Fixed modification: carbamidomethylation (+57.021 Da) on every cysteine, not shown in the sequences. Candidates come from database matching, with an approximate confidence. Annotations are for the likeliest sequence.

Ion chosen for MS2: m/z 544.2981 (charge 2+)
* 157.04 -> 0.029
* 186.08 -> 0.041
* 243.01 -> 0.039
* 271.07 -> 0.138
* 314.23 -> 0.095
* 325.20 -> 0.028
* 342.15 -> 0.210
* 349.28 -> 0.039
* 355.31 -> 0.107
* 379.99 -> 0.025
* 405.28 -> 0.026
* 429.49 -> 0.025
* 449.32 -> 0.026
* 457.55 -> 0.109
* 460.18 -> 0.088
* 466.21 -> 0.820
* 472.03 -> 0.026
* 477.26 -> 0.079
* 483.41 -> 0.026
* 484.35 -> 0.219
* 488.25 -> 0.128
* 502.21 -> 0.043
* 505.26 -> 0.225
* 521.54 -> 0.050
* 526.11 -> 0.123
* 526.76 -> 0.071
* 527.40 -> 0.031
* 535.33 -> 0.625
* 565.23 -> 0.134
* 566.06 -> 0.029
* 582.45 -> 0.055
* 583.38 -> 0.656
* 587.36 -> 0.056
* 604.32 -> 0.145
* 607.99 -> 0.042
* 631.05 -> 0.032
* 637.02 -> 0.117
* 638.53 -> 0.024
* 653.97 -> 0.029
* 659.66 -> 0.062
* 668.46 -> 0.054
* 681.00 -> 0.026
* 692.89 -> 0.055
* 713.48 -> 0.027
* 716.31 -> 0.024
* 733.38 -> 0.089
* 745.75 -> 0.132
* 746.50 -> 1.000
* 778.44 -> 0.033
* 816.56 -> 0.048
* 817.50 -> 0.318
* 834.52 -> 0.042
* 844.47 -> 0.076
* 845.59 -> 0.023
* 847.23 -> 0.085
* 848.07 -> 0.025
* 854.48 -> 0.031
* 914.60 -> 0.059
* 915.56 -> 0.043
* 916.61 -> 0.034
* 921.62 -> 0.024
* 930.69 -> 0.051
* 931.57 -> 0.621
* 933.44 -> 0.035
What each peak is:
355.31 y3 +TVK(+8.01)
484.35 y4 +E
583.38 y5 +V
746.50 y6 +Y
817.50 y7 +A
931.57 y8 +N
466.21 y8^2+
157.04 b2 +GV
271.07 b3 +N
342.15 b4 +A
505.26 b5 +Y
604.32 b6 +V
733.38 b7 +E
834.52 b8 +T
933.44 b9 +V
325.20 b4-NH3
488.25 b5-NH3
587.36 b6-NH3
716.31 b7-NH3
314.23 a4
477.26 a5
535.33 p-H2O^2+
Best hit: GVNAYVETVK(+8.01) (confident, 99%)
Molecular formula: C42[13C]6H78N10[15N]2O16
Monoisotopic mass: 1086.5801 Da
Error: +1.4 ppm
Share of listed intensity explained: 73%
Cleavages seen: 8 of 9
Protein's organism: Staphylococcus aureus
Measured neutral mass: 1086.582 Da
Residues whose order the peaks leave open: G1-V2

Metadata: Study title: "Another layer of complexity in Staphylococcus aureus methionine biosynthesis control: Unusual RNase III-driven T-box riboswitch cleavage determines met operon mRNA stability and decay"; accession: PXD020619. Sample: Staphylococcus aureus subsp. aureus str. Newman. Protease used: trypsin. Acquired with CID fragmentation. Low-resolution MS/MS; allow 0.5 m/z on fragment masses.